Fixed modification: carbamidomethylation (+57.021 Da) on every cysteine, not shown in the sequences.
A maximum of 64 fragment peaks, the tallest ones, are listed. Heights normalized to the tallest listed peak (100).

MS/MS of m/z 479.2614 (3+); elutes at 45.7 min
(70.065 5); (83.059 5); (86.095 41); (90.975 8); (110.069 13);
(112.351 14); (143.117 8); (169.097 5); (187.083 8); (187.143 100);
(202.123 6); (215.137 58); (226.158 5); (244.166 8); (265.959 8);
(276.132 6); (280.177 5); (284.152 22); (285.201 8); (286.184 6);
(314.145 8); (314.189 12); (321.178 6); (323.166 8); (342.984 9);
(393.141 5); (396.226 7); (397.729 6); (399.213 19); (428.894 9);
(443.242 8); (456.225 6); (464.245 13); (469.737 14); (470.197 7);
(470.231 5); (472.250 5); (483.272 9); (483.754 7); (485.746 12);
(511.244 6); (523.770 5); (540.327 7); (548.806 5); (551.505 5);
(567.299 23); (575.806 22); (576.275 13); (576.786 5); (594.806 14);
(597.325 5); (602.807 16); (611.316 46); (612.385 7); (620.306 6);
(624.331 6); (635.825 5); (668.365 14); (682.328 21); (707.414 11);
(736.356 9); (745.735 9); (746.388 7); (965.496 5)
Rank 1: TLANAGLIDPASHR
Confidence: good, 90%
Other possibilities: none
Cleavages seen: 5 of 13 | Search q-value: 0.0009 | Protein: 2Fe-2S ferredoxin-type domain-containing protein (L484_007445, W9R7K3) | Location: 81-94 | Stretches of unproven order: T1-L2, N4-I8, P10-A11, S12-R14
Assignments: P immonium 70.065, L/I immonium 86.095, H immonium 110.069, int(PA) 169.097, a2 187.143, b2 215.137, y5 2+ 284.152, int(ANAG) 314.145, y3 399.213, b6-NH3 511.244, y5 567.299, y11 2+ 575.806, y12-NH3 2+ 602.807, y12 2+ 611.316, b7-NH3 624.331, y6 682.328

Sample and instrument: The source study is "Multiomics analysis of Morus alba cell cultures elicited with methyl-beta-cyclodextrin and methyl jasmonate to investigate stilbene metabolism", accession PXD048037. The analysed material came from Morus alba. The digestion used trypsin. Mass spectrometer 6550 iFunnel Q-TOF LC/MS, fragmentation CID.